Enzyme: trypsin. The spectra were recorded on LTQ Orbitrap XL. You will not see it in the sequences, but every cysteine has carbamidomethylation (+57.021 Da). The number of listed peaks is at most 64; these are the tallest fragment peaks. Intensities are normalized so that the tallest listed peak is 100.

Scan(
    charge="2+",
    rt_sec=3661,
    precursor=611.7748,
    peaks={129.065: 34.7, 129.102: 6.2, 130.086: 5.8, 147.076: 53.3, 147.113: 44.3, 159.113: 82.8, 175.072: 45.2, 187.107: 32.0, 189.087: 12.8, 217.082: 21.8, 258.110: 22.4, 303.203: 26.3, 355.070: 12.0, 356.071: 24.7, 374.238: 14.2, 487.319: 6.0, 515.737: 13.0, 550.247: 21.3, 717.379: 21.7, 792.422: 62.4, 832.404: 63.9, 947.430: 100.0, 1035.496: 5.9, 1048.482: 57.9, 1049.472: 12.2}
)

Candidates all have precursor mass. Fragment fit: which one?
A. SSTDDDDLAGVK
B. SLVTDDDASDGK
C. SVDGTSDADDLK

A, sequence SSTDDDDLAGVK.

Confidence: very strong
Fragment ions: 147.113 -> y1+ | 303.203 -> y3+ | 374.238 -> y4+ | 487.319 -> y5+ | 717.379 -> y7+ | 832.404 -> y8+ | 947.430 -> y9+ | 1048.482 -> y10+ | 175.072 -> b2+ | 129.102 -> y1-H2O+ | 130.086 -> y1-NH3+ | 515.737 -> y10-H2O++ | 258.110 -> b3-H2O+ | 147.076 -> a2+ | 129.065 -> AG internal | 189.087 -> ST internal | 217.082 -> TD internal